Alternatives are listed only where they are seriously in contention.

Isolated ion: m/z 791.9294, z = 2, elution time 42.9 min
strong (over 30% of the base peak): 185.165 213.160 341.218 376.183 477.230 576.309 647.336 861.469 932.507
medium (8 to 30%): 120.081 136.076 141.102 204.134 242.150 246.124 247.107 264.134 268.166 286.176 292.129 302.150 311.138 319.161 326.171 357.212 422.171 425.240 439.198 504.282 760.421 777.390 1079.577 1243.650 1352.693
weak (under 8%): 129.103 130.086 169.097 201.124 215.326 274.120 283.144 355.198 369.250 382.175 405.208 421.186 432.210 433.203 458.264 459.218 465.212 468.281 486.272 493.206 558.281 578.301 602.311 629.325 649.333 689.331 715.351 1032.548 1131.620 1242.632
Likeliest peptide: VIQYFATIAVTGD(+57.02)K (prob. 0.70); else VIQYFATIAVTGDK(+57.02) (prob. 0.05)
Too few site-determining ions to place the modification firmly.
Neutral mass: 1581.844 Da
Annotation under the best match:
ion	m/z
immonium F	120.08
y1-H2O+	129.10
y1-NH3+	130.09
immonium Y	136.08
a2+	185.17
internal-VT	201.12
b2+	213.16
internal-IQ	242.15
internal-QY-CO	264.13
internal-ATI-H2O	268.17
internal-YF-CO	283.14
internal-ATI	286.18
internal-QY	292.13
internal-YF	311.14
y2+	319.16
b3+	341.22
internal-ATIA	357.21
y3+	376.18
internal-YFA	382.18
internal-QYF	439.20
y4-H2O+	459.22
y4+	477.23
b4-H2O+	486.27
b4+	504.28
y6-H2O+	629.33
y6+	647.34
y7+	760.42
y8+	861.47
y9+	932.51
y10+	1079.58
y11+	1242.63
y12-H2O+	1352.69

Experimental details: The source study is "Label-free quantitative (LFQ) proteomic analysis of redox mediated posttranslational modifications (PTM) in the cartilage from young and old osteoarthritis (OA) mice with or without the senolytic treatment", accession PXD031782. Sample species: Mus musculus. Sample details: strain: C57BL/6; material: knee joint cartilage; health: osteoarthritis (anterior cruciate ligament transection). Enzyme: trypsin. Data were collected on Q Exactive HF.